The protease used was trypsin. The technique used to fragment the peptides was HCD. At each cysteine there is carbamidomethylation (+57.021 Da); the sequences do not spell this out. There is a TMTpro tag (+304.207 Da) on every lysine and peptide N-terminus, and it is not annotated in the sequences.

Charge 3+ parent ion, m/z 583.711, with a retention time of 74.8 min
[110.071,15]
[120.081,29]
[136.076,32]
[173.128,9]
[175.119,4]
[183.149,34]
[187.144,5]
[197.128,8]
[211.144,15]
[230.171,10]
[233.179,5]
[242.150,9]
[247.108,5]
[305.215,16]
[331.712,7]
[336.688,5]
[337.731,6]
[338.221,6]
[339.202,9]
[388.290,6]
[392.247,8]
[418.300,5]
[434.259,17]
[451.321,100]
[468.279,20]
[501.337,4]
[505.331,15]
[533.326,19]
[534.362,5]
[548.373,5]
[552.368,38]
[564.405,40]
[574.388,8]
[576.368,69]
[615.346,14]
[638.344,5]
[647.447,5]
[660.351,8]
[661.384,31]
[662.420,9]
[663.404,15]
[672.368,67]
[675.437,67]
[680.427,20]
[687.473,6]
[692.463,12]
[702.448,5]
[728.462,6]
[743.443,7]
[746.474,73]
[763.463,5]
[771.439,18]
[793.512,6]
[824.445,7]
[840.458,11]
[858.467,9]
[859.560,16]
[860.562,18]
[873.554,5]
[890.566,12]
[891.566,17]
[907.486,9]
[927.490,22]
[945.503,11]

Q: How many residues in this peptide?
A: Peptide length = 11 residues.

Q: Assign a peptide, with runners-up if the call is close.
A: {"SLAVALPLQTK": "99%"}

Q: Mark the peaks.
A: 451.321 = y1 | 552.368 = y2 | 680.427 = y3 | 793.512 = y4 | 890.566 = y5 | 392.247 = b1 | 505.331 = b2 | 576.368 = b3 | 675.437 = b4 | 746.474 = b5 | 859.560 = b6 | 534.362 = y2-H2O | 662.420 = y3-H2O | 663.404 = y3-NH3 | 331.712 = y3-H2O++ | 728.462 = b5-H2O | 548.373 = a3 | 183.149 = internal LP-CO | 211.144 = internal LP | 242.150 = internal LQ | 339.202 = internal PLQ | 305.215 = whole tag | 860.562 = b6 isotope

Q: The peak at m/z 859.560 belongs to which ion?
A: m/z 859.560 is due to b6, that is, the first 6 residues (SLAVAL), charge 1+.

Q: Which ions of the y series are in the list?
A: y1, y2, y3, y4 and y5.

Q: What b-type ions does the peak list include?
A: b1, b2, b3, b4, b5 and b6.